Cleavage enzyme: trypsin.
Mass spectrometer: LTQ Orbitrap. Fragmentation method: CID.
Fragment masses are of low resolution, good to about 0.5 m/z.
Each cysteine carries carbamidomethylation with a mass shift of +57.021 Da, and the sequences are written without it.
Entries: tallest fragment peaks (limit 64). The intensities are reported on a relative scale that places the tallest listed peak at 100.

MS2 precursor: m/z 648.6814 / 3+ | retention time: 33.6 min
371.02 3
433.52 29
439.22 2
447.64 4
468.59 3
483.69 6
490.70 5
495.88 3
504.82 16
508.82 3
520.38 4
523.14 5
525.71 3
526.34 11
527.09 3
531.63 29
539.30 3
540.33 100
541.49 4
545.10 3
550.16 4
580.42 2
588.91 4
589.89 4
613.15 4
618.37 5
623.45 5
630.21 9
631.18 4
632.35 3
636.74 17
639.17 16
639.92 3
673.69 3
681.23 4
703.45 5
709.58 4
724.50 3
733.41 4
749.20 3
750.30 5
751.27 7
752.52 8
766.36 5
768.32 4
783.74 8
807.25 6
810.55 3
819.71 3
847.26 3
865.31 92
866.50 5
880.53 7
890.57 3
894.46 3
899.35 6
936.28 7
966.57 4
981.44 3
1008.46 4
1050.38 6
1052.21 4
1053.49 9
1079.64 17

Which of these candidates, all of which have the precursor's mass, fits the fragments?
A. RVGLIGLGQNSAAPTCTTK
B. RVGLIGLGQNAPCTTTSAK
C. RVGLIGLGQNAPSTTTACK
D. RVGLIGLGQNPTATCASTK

C

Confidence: confident
Identified fragments: {"y8++": 433.52, "y9++": 468.59, "b10++": 504.82, "y10++": 525.71, "b11-H2O++ or b11-NH3++": 531.63, "b5+": 539.30, "b11++": 540.33, "y6+": 681.23, "b15++": 733.41, "y7-H2O+": 750.30, "b8+": 766.36, "y7+": 768.32, "b16++": 783.74, "y8+": 865.31, "y8+ M+1": 866.50, "b18++": 899.35, "y9+": 936.28, "b10+": 1008.46, "y10+": 1050.38, "b11+": 1079.64}